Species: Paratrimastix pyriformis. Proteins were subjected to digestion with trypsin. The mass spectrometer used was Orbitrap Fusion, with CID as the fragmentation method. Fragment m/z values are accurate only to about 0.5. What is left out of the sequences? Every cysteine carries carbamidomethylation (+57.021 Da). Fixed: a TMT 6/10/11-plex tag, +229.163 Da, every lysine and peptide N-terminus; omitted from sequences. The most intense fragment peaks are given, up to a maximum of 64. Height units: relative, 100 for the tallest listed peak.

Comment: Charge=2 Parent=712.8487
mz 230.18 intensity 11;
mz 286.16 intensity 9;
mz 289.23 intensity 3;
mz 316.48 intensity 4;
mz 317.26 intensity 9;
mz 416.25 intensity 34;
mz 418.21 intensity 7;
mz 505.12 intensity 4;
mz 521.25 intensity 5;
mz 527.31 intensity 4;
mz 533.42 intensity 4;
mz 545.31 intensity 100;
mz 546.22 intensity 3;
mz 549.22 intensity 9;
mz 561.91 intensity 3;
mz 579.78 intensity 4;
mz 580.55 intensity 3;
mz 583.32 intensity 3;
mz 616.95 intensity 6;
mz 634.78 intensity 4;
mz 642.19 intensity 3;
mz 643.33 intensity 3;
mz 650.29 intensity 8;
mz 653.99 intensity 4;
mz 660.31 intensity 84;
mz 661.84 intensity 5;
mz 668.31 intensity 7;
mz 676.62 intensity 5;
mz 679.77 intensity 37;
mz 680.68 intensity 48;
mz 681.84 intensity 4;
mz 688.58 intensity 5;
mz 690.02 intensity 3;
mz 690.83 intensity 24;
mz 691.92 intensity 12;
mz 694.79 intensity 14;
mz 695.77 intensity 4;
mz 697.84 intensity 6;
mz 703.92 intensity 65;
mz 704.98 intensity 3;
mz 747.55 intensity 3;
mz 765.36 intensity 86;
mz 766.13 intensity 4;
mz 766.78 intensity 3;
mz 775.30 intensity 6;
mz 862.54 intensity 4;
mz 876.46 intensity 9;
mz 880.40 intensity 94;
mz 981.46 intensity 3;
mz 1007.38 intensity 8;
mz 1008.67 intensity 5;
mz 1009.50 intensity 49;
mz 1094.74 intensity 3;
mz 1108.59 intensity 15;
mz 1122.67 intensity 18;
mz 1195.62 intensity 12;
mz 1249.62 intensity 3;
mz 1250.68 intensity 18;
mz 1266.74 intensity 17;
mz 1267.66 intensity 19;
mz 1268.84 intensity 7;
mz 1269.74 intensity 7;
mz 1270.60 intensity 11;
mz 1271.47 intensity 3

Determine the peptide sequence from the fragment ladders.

Neutral mass 1423.683 Da (precursor m/z 712.8487, 2+).

y ladder from the C-terminus, baseline water + proton = 19.018:
y 416.25: +397.23 = an unread stretch
y 545.31: +129.06 = E
y 660.31: +115.00 = D
y 775.30: +114.99 = D
y 876.46: +101.16 = T
y 1007.38: +130.92 = M
y 1108.59: +101.21 = T
What remains between the final y ion and the whole peptide (MH+)? 316.10 = S with the terminal +229.16

b ions: N-terminus first, starting mass one proton (1.007):
b1 317.26: +316.25 = S with the terminal +229.16
b2 418.21: +100.95 = T
b3 549.22: +131.01 = M
b4 650.29: +101.07 = T
b5 765.36: +115.07 = D
b6 880.40: +115.04 = D
b7 1009.50: +129.10 = E
b8 1122.67: +113.17 = L/I
b9 1250.68: +128.01 = Q
What is left from the last b ion to MH+ less water: 156.00 = R

So the match is STMTDDEIQR, and its mass works out to 1423.682 Da. The ladders do not distinguish L from I.

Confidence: secure
Identified fragments: 545.31 -> y4, 880.40 -> b6, 765.36 -> b5, 660.31 -> y5, 703.92 -> p-18^2, 1009.50 -> b7, 416.25 -> y3, 1122.67 -> b8, 1250.68 -> b9, 1108.59 -> y9, 876.46 -> y7, 549.22 -> b3, 317.26 -> b1, 286.16 -> y2-17, 650.29 -> b4, 1007.38 -> y8, 418.21 -> b2, 775.30 -> y6, 521.25 -> a3, 527.31 -> y4-18, 642.19 -> y5-18, 546.22 -> y4 M+1, 981.46 -> a7, 289.23 -> a1